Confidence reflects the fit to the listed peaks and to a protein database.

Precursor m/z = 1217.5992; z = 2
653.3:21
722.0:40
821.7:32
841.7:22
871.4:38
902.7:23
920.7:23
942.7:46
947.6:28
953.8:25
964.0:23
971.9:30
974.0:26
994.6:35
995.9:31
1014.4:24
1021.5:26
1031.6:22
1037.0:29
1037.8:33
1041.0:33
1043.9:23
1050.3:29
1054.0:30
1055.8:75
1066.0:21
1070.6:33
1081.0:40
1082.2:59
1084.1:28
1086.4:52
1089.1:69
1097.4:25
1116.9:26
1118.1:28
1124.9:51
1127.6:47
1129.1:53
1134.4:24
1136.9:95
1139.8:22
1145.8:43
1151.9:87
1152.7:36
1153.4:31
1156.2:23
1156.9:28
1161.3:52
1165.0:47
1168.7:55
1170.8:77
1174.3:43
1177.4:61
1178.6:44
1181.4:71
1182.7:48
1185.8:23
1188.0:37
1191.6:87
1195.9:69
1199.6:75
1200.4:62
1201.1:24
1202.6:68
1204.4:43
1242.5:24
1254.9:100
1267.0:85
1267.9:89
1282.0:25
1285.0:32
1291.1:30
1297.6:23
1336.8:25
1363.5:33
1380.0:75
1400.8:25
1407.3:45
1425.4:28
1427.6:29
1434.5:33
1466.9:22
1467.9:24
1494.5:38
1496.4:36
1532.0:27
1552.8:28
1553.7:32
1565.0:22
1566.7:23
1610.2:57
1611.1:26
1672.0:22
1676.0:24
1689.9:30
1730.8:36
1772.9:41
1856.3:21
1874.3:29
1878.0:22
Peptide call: FQDLASYETIDASTFLAGLM[Oxidation]PK
Confidence: 90%
Modified residues: oxidation on M20
Monoisotopic mass: 2433.1774 Da
Precursor mass error: +2.7 ppm
Share of listed intensity explained: 17%
Backbone bonds with an ion: 8 of 21
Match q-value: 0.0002
Protein match: Tripeptidyl-peptidase 2 (SELMODRAFT_74857, D8QMQ5)
Residues: 78-99
Protein's organism: Selaginella moellendorffii
Stretches of unproven order: F1-S6, E8-T9, S13-F15, L16-A17, G18-K22
Matched peaks:
y10 1081.0
y11 +A 1151.9
y12 +D 1267.0
y13 +I 1380.0
y15 +ET 1610.2
y16 +Y 1772.9
b9 1055.8
b10 +I 1168.7
b15 1689.9
b17 +LA 1874.3
b12-H2O 1336.8
b15-H2O 1672.0
y11+i 1152.7
y15+i 1611.1

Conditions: The sample originates from Selaginella moellendorffii. The sample: run type: fraction series; material: green tissue; extract: native protein extract, size exclusion chromatography; fraction: SEC fraction 06. Digestion of the proteins employed trypsin. Acquisition was done on Orbitrap Fusion Lumos. Expect fragment mass errors of up to 0.5 m/z.